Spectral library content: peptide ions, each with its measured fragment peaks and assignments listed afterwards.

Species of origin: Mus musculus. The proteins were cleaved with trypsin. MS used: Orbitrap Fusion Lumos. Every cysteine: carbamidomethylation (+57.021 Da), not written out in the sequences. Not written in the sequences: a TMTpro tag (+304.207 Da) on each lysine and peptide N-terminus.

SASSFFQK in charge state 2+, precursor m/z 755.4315
110.071 48
116.070 6
120.080 26 Imm-F
136.075 42
158.092 9
159.091 16
167.081 11
173.149 13
175.119 24
181.588 10
200.103 7
212.102 8
213.087 9
222.157 8
230.170 99
232.176 24
240.098 7
248.193 9
305.214 92 intact tag
321.209 11
322.241 7
323.225 33
362.235 15
388.287 34
390.303 27
392.246 29 b1
404.282 8
406.263 9
418.298 51
433.272 7
451.320 100 y1
452.283 9
463.283 15 b2
468.276 11
489.335 21
506.361 7
522.356 24
532.341 10
550.315 14 b3
552.368 9
562.353 10 y2-NH3
579.378 15 y2
589.398 8
617.394 34
637.348 24 b4
651.399 12
702.480 7
726.445 13 y3
730.478 13
734.437 6
766.405 8 b5-H2O
780.440 10
784.414 23 b5
794.364 9
859.519 14
873.513 9 y4
893.525 14
903.489 9 a6
931.484 17 b6
988.561 12
1047.576 6 y6
1059.607 8
1353.722 22
1354.789 18
Conf.: firm, 99%

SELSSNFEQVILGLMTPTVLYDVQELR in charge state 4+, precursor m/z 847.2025
110.071 6
120.080 47 Imm-F
136.075 17 Imm-Y
158.092 8 y1-NH3
159.091 8
167.081 9
171.112 11 LG internal
175.119 18 y1
181.097 19 TP-H2O internal
181.588 6
183.112 7 LS-H2O internal
199.107 8 TP internal
200.139 6 QV-CO internal
201.123 9 LS internal
202.082 5 SN internal
228.134 8 QV internal
230.170 11
233.095 6 MT internal
240.097 12 EQ-H2O internal
258.108 6 EQ internal
277.118 7 FE internal
280.165 11 PTV-H2O internal
284.196 8 ILG internal
288.203 18 y2
298.176 8 PTV internal
305.214 13 intact tag
320.206 30
321.209 100
357.176 6 EQV internal
390.303 7
392.246 8 b1
395.717 6
404.282 11
418.298 31
436.736 7
451.319 23
519.310 44
521.288 33 b2
545.304 5 y4
628.435 13
634.373 40 b3
644.372 47 y5
703.394 11 b4-H2O
705.388 46
721.405 31 b4
759.399 20 y6
790.427 14 b5-H2O
808.437 17 b5
856.545 12
904.467 6 b6-H2O
922.473 87 b6
943.503 9
960.511 6
961.513 17
1035.545 29 y8
1059.578 13
1069.548 36 b7
1134.614 12 y9
1198.588 21 b8
1235.659 9 y10
1326.646 8 b9
1332.713 43 y11
1425.717 11 b10
1433.760 6 y12
Conf.: firm, 99%

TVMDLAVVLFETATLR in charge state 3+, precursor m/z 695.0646
120.080 4 Imm-F
158.092 2 y1-NH3
171.149 2
175.118 8 y1
185.164 2 VL-CO internal
201.123 3 DL-CO internal
213.159 2 VL internal
215.139 2 TL internal
226.082 2
228.134 1
229.118 3 DL internal
230.169 3
233.164 3 LF-CO internal
244.092 2
247.074 5 MD internal
249.123 2 FE-CO internal
261.159 2 LF internal
263.138 3
277.118 2 FE internal
288.202 2 y2
305.214 2 intact tag
318.689 2
343.161 2
372.224 2 y3-NH3
378.165 2 FET internal
389.250 4 y3
406.262 6 b1
418.298 1
420.240 2
451.319 8
460.287 5 y4
505.330 15 b2
548.299 3
561.335 15 y5
619.336 7
620.339 12
636.370 7 b3
645.425 4
672.367 2 y6-H2O
690.377 17 y6
718.405 10
750.394 3
751.397 100 b4
793.419 2
819.437 3 y7-H2O
837.445 51 y7
847.447 2
848.449 10
864.480 49 b5
907.517 1 a6
932.516 2 y8-H2O
935.518 69 b6
950.529 32 y8
961.490 3
962.492 8
963.494 8
1005.578 2
1015.573 1
1034.586 18 b7
1049.597 24 y9
1075.578 7
1133.654 3 b8
1148.666 7 y10
1219.702 3 y11
Conf.: firm, 99%

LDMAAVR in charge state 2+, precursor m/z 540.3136
110.071 19
112.087 4 Imm-R-NH3
115.086 4
116.070 5
120.081 9
136.076 17
142.097 4
143.118 5
158.092 12 y1-NH3
169.097 4
171.113 4
175.119 66 y1
199.071 3
230.170 20
232.177 5
240.098 6
257.161 13 y2-NH3
274.122 9 MAA internal
274.187 5 y2
305.214 27 intact tag
318.111 7 DMA internal
323.225 15
328.198 6 y3-NH3
355.125 14
373.135 9
373.190 5 MAAV internal
376.251 6
388.288 8
389.149 6 DMAA internal
390.303 8 a1
392.246 9
399.235 4 y4-NH3
404.282 4
416.261 6 y4
418.298 14 b1
442.273 4
451.320 34
461.305 4
505.329 3 a2
506.289 7
508.342 5
522.357 15
530.275 4 y5-NH3
533.325 29 b2
547.302 100 y5
548.373 4
564.403 4
645.301 7 y6-NH3
662.328 8 y6
664.365 24 b3
707.407 4 a4
735.402 26 b4
806.439 22 b5
832.432 5
850.455 8
902.461 12
904.468 8
905.469 8
906.473 10
907.475 20
919.486 22
920.487 44
922.493 76
924.499 94
Conf.: firm, 99%